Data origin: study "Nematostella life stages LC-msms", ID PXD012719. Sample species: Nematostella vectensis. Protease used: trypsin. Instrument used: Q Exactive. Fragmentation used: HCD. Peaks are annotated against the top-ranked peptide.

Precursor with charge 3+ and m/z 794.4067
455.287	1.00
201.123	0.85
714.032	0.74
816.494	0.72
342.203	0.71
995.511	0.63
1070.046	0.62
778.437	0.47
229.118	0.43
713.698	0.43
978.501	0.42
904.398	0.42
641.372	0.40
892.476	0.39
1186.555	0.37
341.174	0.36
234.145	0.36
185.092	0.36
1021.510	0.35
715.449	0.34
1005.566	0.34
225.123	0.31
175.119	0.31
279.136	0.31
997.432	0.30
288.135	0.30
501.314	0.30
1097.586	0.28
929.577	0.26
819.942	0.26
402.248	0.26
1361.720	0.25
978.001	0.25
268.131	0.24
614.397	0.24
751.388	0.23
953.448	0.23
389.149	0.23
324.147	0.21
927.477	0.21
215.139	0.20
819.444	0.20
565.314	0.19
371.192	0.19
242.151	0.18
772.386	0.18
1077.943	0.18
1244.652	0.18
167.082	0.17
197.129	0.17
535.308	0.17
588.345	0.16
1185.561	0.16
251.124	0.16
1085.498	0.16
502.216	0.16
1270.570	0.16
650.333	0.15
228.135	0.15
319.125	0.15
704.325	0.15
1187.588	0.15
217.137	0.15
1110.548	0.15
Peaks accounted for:
234.145  y2
535.308  y5
778.437  y7
892.476  y8
1005.566  y9
1361.720  y12
819.444  y14++
927.477  y16++
978.001  y17++
1021.510  y18++
1070.046  y19++
713.698  y19+++
751.388  y20+++
225.123  b2-H2O
215.139  a2
502.216  int PSTSE
714.032  y19+++ M+1
819.942  y14++ M+1
978.501  y17++ M+1
Leading candidate: (+42.01)-SIPSTSEYLNELLNDKTTVSK [very high]
Formula: C103H169N25O39; Theoretical neutral mass: 2380.2010 Da; Explained intensity: 32%; Protein: K Homology domain-containing protein (NEMVEDRAFT_v1g222761, A7T5W9)
Probably co-isolated: KPLVIIAEDVDGEALTTLVLNR [z=3] - y1 175.119, y3 402.248, y4 501.314, y5 614.397, y6 715.449, y7 816.494, y8 929.577